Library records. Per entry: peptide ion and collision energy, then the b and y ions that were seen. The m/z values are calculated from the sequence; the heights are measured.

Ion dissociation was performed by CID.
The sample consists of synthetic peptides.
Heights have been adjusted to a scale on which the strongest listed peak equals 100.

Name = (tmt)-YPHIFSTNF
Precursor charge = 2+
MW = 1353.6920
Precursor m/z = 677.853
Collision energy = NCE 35
| m/z | intensidad | asignación |
| --- | --- | --- |
| 595.314 | 100 | b8++ |
| 740.429 | 59 | b4+ |
| 444.252 | 56 | b5++ |
| 887.498 | 52 | b5+ |
| 627.345 | 40 | b3+ |
| 370.718 | 32 | b4++ |
| 615.277 | 19 | y5+ |
| 487.768 | 17 | b6++ |
| 393.234 | 14 | b1+ |
| 974.530 | 13 | b6+ |
| 962.473 | 12 | y8+ |
| 280.129 | 9 | y2+ |
| 538.292 | 9 | b7++ |
| 468.209 | 8 | y4+ |
| 481.740 | 7 | y8++ |
| 1075.577 | 7 | b7+ |
| 728.361 | 6 | y6+ |
| 381.177 | 5 | y3+ |
| 433.214 | 3 | y7++ |
| 490.286 | 3 | b2+ |
| 865.420 | 1 | y7+ |

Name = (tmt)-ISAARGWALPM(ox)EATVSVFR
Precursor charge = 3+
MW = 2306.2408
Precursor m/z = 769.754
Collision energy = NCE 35
| m/z | intensidad | asignación |
| --- | --- | --- |
| 578.345 | 100 | b9++ |
| 576.790 | 33 | y10++ |
| 1152.572 | 33 | y10+ |
| 1155.684 | 33 | b9+ |

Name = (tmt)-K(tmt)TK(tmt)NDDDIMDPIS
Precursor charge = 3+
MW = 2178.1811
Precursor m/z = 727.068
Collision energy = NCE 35
| m/z | intensidad | asignación |
| --- | --- | --- |
| 932.508 | 100 | b10++ |
| 752.932 | 20 | b7++ |
| 874.995 | 20 | b9++ |
| 695.419 | 16 | b6++ |
| 637.905 | 11 | b5++ |
| 809.474 | 9 | b8++ |
| 316.187 | 7 | y3+ |
| 675.338 | 4 | y6+ |
| 431.214 | 2 | y4+ |
| 981.034 | 2 | b11++ |

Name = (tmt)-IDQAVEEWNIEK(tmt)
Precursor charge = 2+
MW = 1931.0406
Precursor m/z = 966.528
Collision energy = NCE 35
| m/z | intensidad | asignación |
| --- | --- | --- |
| 458.281 | 100 | b2+ |
| 918.525 | 66 | y5+ |
| 1014.531 | 65 | b7+ |
| 1474.774 | 64 | y10+ |
| 1176.610 | 61 | y7+ |
| 885.488 | 57 | b6+ |
| 756.445 | 50 | b5+ |
| 657.377 | 46 | b4+ |
| 1047.567 | 46 | y6+ |
| 376.276 | 39 | y1+ |
| 505.318 | 39 | y2+ |
| 1589.801 | 39 | y11+ |
| 1275.678 | 38 | y8+ |
| 732.445 | 36 | y4+ |
| 586.340 | 34 | b3+ |
| 1427.737 | 34 | b10+ |
| 1556.779 | 34 | b11+ |
| 1346.715 | 29 | y9+ |
| 1314.653 | 27 | b9+ |
| 1200.610 | 21 | b8+ |
| 618.402 | 19 | y3+ |
| 343.254 | 13 | b1+ |
| 673.861 | 2 | y9++ |
| 638.343 | 1 | y8++ |
| 737.891 | 1 | y10++ |
| 795.404 | 1 | y11++ |

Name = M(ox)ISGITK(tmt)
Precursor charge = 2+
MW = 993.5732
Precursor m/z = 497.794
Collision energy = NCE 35
| m/z | intensidad | asignación |
| --- | --- | --- |
| 477.323 | 100 | y2+ |
| 734.461 | 56 | y5+ |
| 518.264 | 33 | b5+ |
| 376.276 | 30 | y1+ |
| 647.429 | 29 | y4+ |
| 261.127 | 23 | b2+ |
| 348.159 | 14 | b3+ |
| 405.180 | 14 | b4+ |
| 590.407 | 10 | y3+ |
| 619.312 | 10 | b6+ |
| 424.276 | 5 | y6++ |
| 367.734 | 3 | y5++ |
| 324.218 | 2 | y4++ |

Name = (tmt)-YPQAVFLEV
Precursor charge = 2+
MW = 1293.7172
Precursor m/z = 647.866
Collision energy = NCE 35
| m/z | intensidad | asignación |
| --- | --- | --- |
| 788.450 | 100 | b5+ |
| 935.519 | 47 | b6+ |
| 507.281 | 44 | y4+ |
| 1048.603 | 44 | b7+ |
| 247.129 | 34 | y2+ |
| 360.213 | 9 | y3+ |
| 393.234 | 9 | b1+ |
| 618.345 | 9 | b3+ |
| 490.286 | 6 | b2+ |
| 606.350 | 6 | y5+ |
| 689.382 | 6 | b4+ |
| 902.498 | 6 | y8+ |

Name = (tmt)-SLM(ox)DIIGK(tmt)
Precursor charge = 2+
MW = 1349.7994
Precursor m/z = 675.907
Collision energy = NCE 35
| m/z | intensidad | asignación |
| --- | --- | --- |
| 659.465 | 100 | y4+ |
| 692.349 | 58 | b4+ |
| 433.297 | 50 | y2+ |
| 376.276 | 46 | y1+ |
| 546.381 | 33 | y3+ |
| 918.517 | 21 | b6+ |
| 805.433 | 17 | b5+ |
| 317.202 | 12 | b1+ |
| 430.286 | 12 | b2+ |
| 774.492 | 12 | y5+ |
| 975.538 | 12 | b7+ |
| 577.322 | 8 | b3+ |
| 921.528 | 8 | y6+ |
| 1034.612 | 8 | y7+ |